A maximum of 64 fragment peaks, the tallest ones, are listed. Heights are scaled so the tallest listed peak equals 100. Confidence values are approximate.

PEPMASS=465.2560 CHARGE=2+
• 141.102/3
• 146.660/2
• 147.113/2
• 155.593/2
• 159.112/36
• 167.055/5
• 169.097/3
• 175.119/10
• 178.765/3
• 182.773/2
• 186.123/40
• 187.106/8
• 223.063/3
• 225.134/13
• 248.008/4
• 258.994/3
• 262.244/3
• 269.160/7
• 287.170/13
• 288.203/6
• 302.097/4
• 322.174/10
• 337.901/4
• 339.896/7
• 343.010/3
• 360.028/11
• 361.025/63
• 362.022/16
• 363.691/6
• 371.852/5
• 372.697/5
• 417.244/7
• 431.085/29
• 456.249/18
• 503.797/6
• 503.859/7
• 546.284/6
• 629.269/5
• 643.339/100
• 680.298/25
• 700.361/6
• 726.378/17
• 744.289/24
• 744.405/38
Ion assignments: y1 +R (175.12) | y2 +I (288.20) | y3 +E (417.24) | y4 +E (546.28) | y5 +P (643.34) | y5^2 (322.17) | y6^2 +T (372.70) | b2 +GK (186.12) | b3 +T (287.17) | y6-H2O (726.38) | y6-H2O^2 (363.69) | b2-NH3 (169.10) | b3-H2O (269.16) | parent-H2O^2 (456.25)
ID: GKTPEEIR
Conf.: 99%
Modified residues: none | Molecular formula: C39H68N12O14 | Error: -0.4 ppm | Explained intensity: 42% | Backbone bonds with an ion: 6 of 7 | Measured neutral mass: 928.497 Da

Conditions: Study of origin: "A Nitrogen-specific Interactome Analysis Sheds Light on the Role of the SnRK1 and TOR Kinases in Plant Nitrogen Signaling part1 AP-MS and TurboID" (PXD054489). Derived from Arabidopsis thaliana. The sample: strain: PSB-D cell culture; material: cell suspension culture cells. The sample was digested using trypsin. Instrument: Q Exactive.